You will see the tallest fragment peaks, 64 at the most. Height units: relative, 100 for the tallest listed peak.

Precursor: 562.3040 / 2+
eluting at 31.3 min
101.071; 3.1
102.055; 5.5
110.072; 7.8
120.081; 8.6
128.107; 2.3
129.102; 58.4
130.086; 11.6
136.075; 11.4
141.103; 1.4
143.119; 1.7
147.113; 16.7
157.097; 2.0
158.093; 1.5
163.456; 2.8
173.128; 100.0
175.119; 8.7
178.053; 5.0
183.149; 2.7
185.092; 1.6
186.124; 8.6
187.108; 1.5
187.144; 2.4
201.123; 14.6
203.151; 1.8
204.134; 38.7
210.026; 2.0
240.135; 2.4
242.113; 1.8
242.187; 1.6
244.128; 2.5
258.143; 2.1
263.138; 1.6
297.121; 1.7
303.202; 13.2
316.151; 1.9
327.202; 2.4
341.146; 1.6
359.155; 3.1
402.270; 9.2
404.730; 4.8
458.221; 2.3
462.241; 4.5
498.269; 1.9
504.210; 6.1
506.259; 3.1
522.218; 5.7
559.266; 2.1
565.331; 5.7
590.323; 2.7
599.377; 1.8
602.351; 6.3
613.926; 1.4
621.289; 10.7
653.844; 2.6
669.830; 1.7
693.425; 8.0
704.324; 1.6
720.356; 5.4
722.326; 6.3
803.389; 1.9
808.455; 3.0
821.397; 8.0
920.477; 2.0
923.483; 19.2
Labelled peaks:
mz,ion
147.11,y1
204.13,y2
303.20,y3
402.27,y4
565.33,y5
693.43,y6
808.46,y7
404.73,y7²⁺
923.48,y8
462.24,y8²⁺
201.12,b2
316.15,b3
559.27,b5
722.33,b6
821.40,b7
920.48,b8
129.10,y1-H2O
130.09,y1-NH3
186.12,y2-H2O
187.11,y2-NH3
704.32,b6-H2O
803.39,b7-H2O
173.13,a2
157.10,internal VG
244.13,internal DK
263.14,internal YV
359.16,internal DDK
506.26,internal DKYV
522.22,internal DDKY
136.08,immonium Y
First choice: SLDDKYVVGK - very strong
PTMs: none | Error: +1.2 ppm | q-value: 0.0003 | Precursor neutral mass: 1122.593 Da | Residues the ladder does not order: S1-L2

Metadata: Derived from Sus scrofa domesticus. Peptides were generated by digestion with trypsin. Data acquired on Q Exactive.